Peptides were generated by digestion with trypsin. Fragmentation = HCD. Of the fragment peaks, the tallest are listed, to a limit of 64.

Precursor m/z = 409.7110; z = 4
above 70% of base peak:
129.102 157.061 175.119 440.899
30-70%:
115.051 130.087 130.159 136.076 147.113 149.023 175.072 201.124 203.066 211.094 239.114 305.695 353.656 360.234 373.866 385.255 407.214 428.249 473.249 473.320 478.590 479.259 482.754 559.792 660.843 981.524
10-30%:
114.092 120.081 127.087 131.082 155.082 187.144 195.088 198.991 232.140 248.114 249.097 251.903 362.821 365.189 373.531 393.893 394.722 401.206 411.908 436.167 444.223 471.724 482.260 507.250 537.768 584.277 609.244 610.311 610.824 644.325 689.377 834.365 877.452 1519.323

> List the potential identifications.
SDLTTHQQDHLGKR [99%]

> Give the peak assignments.
175.119 is y1, 360.234 is y3, 473.320 is y4, 305.695 is y5^2, 981.524 is y8, 559.792 is y9^2, 373.531 is y9^3, 610.311 is y10^2, 407.214 is y10^3, 660.843 is y11^2, 440.899 is y11^3, 478.590 is y12^3, 203.066 is b2, 482.260 is y8-18^2, 482.754 is y8-17^2, 175.072 is a2

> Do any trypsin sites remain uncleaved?
Yes: after K13 (1 in all).